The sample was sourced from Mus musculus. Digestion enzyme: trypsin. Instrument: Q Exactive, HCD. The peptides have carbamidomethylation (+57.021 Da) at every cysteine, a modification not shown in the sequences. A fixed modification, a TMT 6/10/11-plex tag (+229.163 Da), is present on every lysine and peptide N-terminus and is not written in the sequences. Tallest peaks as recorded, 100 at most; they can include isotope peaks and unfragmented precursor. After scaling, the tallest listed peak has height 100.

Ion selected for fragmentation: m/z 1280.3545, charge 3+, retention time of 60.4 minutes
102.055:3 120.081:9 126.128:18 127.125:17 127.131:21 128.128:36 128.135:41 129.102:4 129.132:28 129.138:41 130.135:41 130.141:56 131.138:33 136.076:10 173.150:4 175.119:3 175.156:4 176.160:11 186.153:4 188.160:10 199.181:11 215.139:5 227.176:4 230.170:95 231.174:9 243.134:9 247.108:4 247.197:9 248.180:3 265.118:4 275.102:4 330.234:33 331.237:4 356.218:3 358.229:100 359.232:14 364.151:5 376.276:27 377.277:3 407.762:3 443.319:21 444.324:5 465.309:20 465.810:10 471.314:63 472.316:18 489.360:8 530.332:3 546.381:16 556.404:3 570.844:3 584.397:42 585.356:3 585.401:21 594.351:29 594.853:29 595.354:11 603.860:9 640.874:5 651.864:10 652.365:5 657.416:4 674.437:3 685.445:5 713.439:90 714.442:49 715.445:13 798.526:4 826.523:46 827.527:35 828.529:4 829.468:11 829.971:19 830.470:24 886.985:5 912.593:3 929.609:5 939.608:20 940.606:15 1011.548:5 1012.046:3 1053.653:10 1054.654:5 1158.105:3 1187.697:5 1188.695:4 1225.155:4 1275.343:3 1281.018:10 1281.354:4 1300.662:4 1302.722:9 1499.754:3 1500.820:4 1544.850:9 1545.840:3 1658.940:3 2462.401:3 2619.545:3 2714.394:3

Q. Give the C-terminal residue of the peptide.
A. K = lysine.

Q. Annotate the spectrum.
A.
* 376.276 = y1 +K
* 489.360 = y2 +L
* 546.381 = y3 +G
* 674.437 = y4 +Q
* 929.609 = y6 +VR
* 465.309 = y6++
* 1187.697 = y8 +EE
* 594.351 = y8++
* 1302.722 = y9 +D
* 651.864 = y9++
* 1544.850 = y11 +LE
* 829.468 = y12++ +I
* 886.985 = y13++ +D
* 358.229 = b1 +Q
* 471.314 = b2 +I
* 584.397 = b3 +L
* 713.439 = b4 +E
* 826.523 = b5 +I
* 939.608 = b6 +L
* 1053.653 = b7 +N
* 657.416 = y4-NH3
* 330.234 = a1
* 443.319 = a2
* 556.404 = a3
* 685.445 = a4
* 798.526 = a5
* 199.181 = int. IL-CO
* 215.139 = int. LE-CO
* 227.176 = int. IL
* 243.134 = int. LE
* 356.218 = int. ILE
* 364.151 = int. TFD
* 102.055 = immonium E
* 120.081 = immonium F
* 136.076 = immonium Y
* 230.170 = intact tag
* 126.128 = tag reporter
* 127.125 = tag reporter
* 127.131 = tag reporter
* 128.128 = tag reporter
* 128.135 = tag reporter
* 129.132 = tag reporter
* 129.138 = tag reporter
* 130.135 = tag reporter
* 130.141 = tag reporter
* 131.138 = tag reporter
* 231.174 = intact tag isotope
* 331.237 = a1 isotope
* 359.232 = b1 isotope
* 377.277 = y1 isotope
* 444.324 = a2 isotope
* 465.810 = y6++ isotope
* 472.316 = b2 isotope
* 585.401 = b3 isotope
* 594.853 = y8++ isotope
* 595.354 = y8++ 2nd isotope
* 652.365 = y9++ isotope
* 714.442 = b4 isotope
* 715.445 = b4 2nd isotope
* 827.527 = b5 isotope
* 828.529 = b5 2nd isotope
* 829.971 = y12++ isotope
* 830.470 = y12++ 2nd isotope
* 940.606 = b6 isotope
* 1054.654 = b7 isotope
* 1188.695 = y8 isotope

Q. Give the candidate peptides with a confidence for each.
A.
1) QILEILNSTGVEYETFDILEDEEVRQGLK (prob. 99%)

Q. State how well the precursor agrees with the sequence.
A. Theory gives m/z 1280.3504; the error is then +3.2 ppm.

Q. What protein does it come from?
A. Glutaredoxin-3 (Glrx3, Q9CQM9), residues 268 to 296.